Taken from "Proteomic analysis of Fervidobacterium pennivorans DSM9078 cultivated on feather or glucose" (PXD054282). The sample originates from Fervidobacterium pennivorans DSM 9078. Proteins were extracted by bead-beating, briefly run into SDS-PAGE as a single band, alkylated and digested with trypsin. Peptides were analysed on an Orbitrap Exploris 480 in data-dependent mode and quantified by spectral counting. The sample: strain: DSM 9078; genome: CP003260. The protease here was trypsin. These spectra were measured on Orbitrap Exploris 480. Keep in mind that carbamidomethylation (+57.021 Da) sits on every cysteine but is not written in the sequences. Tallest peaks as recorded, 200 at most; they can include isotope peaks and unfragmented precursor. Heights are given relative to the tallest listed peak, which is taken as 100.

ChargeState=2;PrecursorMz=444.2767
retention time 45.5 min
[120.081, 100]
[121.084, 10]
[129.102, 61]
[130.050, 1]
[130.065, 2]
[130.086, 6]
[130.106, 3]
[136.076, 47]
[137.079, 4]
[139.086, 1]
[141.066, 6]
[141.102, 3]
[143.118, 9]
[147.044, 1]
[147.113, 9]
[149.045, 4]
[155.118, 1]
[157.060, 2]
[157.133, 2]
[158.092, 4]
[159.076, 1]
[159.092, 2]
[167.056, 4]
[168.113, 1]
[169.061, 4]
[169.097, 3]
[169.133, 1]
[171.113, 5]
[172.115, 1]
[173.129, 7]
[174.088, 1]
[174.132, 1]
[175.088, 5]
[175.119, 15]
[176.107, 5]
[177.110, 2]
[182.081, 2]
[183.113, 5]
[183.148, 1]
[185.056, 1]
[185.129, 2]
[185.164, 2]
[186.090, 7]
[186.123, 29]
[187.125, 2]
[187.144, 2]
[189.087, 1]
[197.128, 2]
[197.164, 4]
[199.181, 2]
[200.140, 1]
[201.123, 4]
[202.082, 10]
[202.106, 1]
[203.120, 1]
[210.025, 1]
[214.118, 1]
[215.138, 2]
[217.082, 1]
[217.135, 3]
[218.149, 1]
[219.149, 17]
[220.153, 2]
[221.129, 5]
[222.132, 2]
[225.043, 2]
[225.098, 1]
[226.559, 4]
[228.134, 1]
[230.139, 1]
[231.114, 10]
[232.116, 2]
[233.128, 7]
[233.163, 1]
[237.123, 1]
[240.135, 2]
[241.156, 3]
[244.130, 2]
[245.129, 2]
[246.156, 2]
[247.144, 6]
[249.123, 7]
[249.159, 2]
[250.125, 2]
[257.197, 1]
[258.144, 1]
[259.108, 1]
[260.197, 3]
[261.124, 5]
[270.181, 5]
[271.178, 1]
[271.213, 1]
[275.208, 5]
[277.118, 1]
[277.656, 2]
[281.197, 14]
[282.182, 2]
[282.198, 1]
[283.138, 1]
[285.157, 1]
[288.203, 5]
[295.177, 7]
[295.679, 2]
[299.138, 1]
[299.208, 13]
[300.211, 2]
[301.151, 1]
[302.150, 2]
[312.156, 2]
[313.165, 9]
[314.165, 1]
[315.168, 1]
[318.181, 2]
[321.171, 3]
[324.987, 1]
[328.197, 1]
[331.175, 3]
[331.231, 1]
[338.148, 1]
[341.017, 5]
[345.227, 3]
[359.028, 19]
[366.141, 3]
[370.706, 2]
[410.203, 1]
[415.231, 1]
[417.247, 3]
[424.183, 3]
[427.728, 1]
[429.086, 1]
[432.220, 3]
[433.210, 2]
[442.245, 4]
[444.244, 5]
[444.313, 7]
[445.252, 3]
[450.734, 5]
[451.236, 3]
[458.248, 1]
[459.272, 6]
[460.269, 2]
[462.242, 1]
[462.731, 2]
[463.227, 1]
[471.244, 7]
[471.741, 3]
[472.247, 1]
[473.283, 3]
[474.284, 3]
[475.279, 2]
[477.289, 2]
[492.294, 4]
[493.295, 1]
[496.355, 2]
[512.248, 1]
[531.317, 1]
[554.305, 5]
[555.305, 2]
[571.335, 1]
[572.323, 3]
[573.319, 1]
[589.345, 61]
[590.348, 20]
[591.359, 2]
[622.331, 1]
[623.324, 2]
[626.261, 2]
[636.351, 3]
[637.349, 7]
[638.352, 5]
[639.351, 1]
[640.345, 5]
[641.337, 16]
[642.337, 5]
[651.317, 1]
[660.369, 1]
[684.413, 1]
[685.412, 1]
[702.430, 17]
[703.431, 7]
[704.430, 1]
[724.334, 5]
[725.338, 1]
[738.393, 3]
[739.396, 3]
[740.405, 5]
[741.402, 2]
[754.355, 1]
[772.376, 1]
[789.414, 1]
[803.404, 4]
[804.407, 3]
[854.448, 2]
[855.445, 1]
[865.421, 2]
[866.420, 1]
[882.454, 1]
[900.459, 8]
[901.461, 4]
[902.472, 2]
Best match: GKLPFGLR
Estimated confidence: very strong
Alternatives: none in contention
Modified residues: none | Chemical formula: C42H70N12O9 | Calculated monoisotopic mass: 886.5389 Da | Mass error: -0.0 ppm | Matched intensity: 36% | Bond coverage: 6 of 7 | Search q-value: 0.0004 | From protein: Signal recognition particle protein (ffh, H9UBY9) | Position in protein: 423-430 | Organism: Fervidobacterium pennivorans | Stretches of unproven order: G1-K2
Ions assigned: 120.081 imm. F, 121.084 imm. F 13C, 158.092 y1-NH3, 168.113 b2-H2O, 169.097 b2-NH3, 175.119 y1, 186.123 b2, 187.125 b2 13C, 271.178 y2-NH3, 271.213 a3, 281.197 b3-H2O, 282.182 b3-NH3, 282.198 b3-H2O 13C, 288.203 y2, 295.177 y5++, 295.679 y5++ 13C, 299.208 b3, 300.211 b3 13C, 302.150 int PFG, 318.181 int FGL, 328.197 y3-NH3, 345.227 y3, 415.231 int LPFG, 474.284 y4-H2O, 492.294 y4, 493.295 y4 13C, 572.323 y5-NH3, 589.345 y5, 590.348 y5 13C, 702.430 y6, 703.431 y6 13C, 704.430 y6 13C2
Probably co-isolated: EFISNVSHELR [z=3] - 277.118 b2, 417.247 y3, 554.305 y4, 641.337 y5, 740.405 y6, 854.448 y7